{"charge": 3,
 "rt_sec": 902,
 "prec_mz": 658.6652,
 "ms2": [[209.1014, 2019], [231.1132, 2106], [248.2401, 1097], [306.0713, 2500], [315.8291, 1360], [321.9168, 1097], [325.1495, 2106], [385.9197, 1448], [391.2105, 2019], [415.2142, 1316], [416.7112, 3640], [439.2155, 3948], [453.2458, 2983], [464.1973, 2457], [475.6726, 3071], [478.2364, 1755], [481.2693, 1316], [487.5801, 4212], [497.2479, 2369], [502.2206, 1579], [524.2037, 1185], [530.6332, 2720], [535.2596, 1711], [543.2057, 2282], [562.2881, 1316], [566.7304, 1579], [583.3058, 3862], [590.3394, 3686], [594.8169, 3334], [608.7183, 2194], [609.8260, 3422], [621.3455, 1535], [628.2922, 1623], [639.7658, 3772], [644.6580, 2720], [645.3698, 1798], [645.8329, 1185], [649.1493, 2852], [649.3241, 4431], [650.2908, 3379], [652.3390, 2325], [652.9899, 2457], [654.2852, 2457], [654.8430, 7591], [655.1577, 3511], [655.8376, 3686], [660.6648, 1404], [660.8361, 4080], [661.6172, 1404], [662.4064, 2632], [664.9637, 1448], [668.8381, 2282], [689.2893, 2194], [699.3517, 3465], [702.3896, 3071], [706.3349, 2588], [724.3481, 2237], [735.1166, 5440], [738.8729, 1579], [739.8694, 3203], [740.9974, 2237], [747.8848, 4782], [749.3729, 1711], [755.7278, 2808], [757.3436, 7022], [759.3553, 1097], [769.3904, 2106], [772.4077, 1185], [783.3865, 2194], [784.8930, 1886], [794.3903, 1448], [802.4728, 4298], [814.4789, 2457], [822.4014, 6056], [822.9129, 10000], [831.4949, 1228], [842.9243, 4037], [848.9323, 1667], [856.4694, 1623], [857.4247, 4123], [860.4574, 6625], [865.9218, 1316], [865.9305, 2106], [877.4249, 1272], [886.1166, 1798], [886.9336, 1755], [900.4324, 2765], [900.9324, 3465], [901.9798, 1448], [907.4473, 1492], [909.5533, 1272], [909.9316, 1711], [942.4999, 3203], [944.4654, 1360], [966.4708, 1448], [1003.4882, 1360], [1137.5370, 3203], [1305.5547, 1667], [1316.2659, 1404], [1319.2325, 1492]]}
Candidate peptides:
1) SRSFTSGPGARISSSSFSR - 99%
Molecular formula: C82H132N28O29; Monoisotopic mass: 1972.9715 Da; Explained intensity: 21%; Cleavages seen: 9 of 18; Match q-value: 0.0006; Observed mass: 1972.974 Da
Peak annotations: 757.3436: y7+, 654.8430: y13++, 822.4014: y16++, 865.9305: y17++, 478.2364: b4+, 877.4249: b9+, 439.2155: b9++, 739.8694: b15++, 783.3865: b16++, 900.4324: b18++, 391.2105: y3-H2O+, 645.8329: y13-H2O++, 857.4247: y17-NH3++, 231.1132: b4-NH3++, 325.1495: b6-NH3++, 652.9899: precursor-NH3+++, 900.9324: b18++ 13C

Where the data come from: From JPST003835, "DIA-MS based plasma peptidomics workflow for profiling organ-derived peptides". Sampled organism(s): Mus musculus. Enzyme field: none; sample not digested. Measured on timsTOF HT.